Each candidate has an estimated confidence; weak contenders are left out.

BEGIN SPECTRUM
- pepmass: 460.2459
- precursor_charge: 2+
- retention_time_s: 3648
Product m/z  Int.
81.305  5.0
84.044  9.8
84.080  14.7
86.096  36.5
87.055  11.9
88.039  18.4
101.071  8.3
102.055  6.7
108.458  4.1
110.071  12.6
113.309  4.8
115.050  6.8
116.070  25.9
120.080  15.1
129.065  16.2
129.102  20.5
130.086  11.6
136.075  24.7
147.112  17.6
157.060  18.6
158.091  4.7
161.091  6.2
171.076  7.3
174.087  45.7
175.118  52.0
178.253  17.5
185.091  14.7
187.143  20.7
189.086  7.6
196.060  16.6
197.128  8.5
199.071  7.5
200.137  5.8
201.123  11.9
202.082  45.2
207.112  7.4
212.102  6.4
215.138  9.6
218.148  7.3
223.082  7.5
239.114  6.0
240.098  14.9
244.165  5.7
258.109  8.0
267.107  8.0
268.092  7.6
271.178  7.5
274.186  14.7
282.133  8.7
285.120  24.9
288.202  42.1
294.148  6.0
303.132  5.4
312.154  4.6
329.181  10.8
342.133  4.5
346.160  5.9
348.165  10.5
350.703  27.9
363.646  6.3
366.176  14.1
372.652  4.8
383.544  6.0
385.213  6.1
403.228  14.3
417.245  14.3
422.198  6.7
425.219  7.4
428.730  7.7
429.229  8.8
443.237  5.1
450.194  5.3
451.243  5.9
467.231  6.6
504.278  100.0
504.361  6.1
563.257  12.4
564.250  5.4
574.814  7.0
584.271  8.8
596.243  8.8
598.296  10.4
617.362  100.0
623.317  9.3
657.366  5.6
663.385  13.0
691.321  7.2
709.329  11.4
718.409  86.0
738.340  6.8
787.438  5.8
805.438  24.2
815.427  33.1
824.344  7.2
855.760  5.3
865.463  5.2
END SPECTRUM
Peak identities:
- y(1), 175.12
- y(2), 288.20
- y(3), 417.25
- y(4), 504.28
- y(5), 617.36
- y(6), 718.41
- y(7), 805.44
- y(7)^2, 403.23
- b(2), 202.08
- b(3), 303.13
- y(1)-NH3, 158.09
- y(2)-NH3, 271.18
- y(6)-H2O^2, 350.70
- y(7)-H2O, 787.44
- b(3)-H2O, 285.12
- a(1), 87.06
- a(2), 174.09
- prec-H2O^2, 451.24
- internal ST-CO, 161.09
- internal ST-H2O, 171.08
- internal TL-CO, 187.14
- internal ST, 189.09
- internal TL-H2O, 197.13
- internal LS, 201.12
- internal TL, 215.14
- imm. E-H2O, 84.04
- imm. L/I, 86.10
- imm. E, 102.06
Possible sequences:
- NSTLSEIR (50%)
- NSTISELR (50%)

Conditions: Recorded for this sample: organism: Saccharomyces cerevisiae. Proteolysis: trypsin. Acquired with HCD fragmentation.